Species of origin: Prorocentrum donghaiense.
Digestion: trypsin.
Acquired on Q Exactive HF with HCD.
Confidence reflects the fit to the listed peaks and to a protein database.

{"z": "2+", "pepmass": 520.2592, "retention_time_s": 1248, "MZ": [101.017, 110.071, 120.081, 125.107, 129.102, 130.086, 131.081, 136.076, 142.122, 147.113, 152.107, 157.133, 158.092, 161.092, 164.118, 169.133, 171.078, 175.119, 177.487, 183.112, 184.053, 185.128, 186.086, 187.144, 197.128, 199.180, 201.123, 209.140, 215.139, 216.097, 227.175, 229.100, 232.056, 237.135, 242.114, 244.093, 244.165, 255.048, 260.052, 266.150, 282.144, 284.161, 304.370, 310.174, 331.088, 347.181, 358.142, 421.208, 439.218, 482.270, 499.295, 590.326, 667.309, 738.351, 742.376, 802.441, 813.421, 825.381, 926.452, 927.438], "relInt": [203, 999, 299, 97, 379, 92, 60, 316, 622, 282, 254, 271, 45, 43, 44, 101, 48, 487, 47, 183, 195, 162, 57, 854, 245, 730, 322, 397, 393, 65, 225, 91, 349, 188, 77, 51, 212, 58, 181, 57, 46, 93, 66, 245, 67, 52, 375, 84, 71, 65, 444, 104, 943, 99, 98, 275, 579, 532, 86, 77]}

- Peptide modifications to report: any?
  No, nothing to report.

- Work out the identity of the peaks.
  y1 +K 147.113, y2 +Y 310.174, y3 +E 439.218, y5 +PM 667.309, y6 +A 738.351, y7 +S 825.381, b2 +LT 215.139, y1-H2O 129.102, y1-NH3 130.086, y3-H2O 421.208, b2-H2O 197.128, b3-H2O 284.161, a2 187.144, internal-PME 358.142, imm. Y 136.076

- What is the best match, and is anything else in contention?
  LTSAPMEYK [99%]

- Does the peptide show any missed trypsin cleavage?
  No, none.

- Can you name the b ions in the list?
  b2.

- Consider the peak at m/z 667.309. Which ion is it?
  Ion: y5. m/z: 667.309. Corresponds to the last 5 residues (PMEYK), charge 1+.